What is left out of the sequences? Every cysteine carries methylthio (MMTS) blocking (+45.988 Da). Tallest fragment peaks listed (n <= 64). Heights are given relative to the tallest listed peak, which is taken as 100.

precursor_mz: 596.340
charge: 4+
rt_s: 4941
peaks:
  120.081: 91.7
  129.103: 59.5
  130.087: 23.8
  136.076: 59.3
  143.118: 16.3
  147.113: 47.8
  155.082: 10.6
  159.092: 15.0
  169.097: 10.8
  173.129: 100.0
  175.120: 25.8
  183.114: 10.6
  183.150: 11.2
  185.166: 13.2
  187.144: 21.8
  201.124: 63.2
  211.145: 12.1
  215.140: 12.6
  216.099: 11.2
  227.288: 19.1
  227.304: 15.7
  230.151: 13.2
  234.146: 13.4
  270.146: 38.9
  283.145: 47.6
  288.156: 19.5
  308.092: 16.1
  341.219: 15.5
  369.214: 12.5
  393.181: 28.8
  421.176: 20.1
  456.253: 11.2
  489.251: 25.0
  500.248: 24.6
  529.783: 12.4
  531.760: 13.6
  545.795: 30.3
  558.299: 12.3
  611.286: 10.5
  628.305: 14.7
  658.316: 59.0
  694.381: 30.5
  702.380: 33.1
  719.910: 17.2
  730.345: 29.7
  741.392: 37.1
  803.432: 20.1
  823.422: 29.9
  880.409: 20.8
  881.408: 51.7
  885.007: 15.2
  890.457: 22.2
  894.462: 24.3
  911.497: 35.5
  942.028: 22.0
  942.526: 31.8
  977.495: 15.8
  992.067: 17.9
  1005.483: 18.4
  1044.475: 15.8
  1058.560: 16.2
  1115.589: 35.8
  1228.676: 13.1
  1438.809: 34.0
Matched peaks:
147.113: y1
234.146: y2
500.248: y4
628.305: y5
741.392: y6
911.497: y8
456.253: y8++
1058.560: y9
529.783: y9++
1115.589: y10
558.299: y10++
1228.676: y11
1438.809: y13
719.910: y13++
885.007: y16++
942.028: y17++
201.124: b2
288.156: b3
129.103: y1-H2O
130.087: y1-NH3
611.286: y5-NH3
183.114: b2-H2O
270.146: b3-H2O
173.129: a2
183.150: int(PI-CO)
211.145: int(PI)
216.099: int(NT)
230.151: int(TK)
120.081: imm(F)
942.526: y17++ M+1
ID: LSSLVNTTKPIIGFGLLQHESK (confidence 99%)
Elemental formula: C108H180N28O32
Monoisotopic mass: 2381.3318 Da
Backbone bonds with an ion: 14 of 21
Precursor neutral mass: 2381.331 Da
Order taken from the database: L1-S2, L4-V5, T7-K9, P10-I11, G15-L16, H19-E20

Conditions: Species: Arabidopsis thaliana. Conditions of this sample: strain: Col-0; material: seedlings, 7-day-old; extract: streptavidin pull-down of biotinylated proteins, on-bead trypsin digest. The proteins underwent trypsin digestion. Setup: Orbitrap Exploris 480, HCD.